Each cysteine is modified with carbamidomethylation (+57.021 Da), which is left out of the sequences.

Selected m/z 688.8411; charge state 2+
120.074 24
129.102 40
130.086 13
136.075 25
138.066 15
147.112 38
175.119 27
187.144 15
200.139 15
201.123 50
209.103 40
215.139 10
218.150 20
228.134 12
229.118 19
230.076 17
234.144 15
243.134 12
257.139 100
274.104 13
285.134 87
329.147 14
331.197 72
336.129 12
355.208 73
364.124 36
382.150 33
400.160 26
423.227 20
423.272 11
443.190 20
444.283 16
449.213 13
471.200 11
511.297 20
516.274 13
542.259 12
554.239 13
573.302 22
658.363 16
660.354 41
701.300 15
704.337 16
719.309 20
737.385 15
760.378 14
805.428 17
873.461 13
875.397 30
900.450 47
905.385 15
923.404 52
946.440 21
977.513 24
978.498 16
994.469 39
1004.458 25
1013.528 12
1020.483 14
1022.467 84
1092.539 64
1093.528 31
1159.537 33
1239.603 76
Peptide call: HFDATFFGVHAK - 0.99
Mods: none | Elemental formula: C66H89N17O16 | Calculated mass: 1375.6673 Da | Explained intensity: 59% | Bonds covered: 11 of 11 | Observed mass: 1375.668 Da | Stretches of unproven order: none
Fragment assignments:
* 129.102 = y1-18
* 130.086 = y1-17
* 147.112 = y1
* 200.139 = y2-18
* 201.123 = y2-17
* 209.103 = int HA
* 218.150 = y2
* 257.139 = a2
* 285.134 = b2
* 355.208 = y3
* 382.150 = b3-18
* 400.160 = b3
* 471.200 = b4
* 511.297 = y5
* 554.239 = b5-18
* 658.363 = y6
* 701.300 = b6-18
* 719.309 = b6
* 805.428 = y7
* 905.385 = b8-18
* 923.404 = b8
* 977.513 = y9
* 994.469 = a9
* 1004.458 = b9-18
* 1022.467 = b9
* 1092.539 = y10
* 1159.537 = b10
* 1239.603 = y11
Probably co-isolated: DLEM[Oxidation]NVSELPSK/2 at m/z 689.33, with b2 229.118, y2 234.144, y3 331.197, y4 444.283, y6 660.354, y8 873.461

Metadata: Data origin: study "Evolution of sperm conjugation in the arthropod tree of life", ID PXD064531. Experimental condition: organism: Cuerna striata; material: spermatostyles (pooled from several males); extract: SDS-PAGE gel slice, in-gel tryptic digest; fraction: gel slice 2. The enzyme used for digestion was trypsin. Spectra from Orbitrap Fusion Lumos.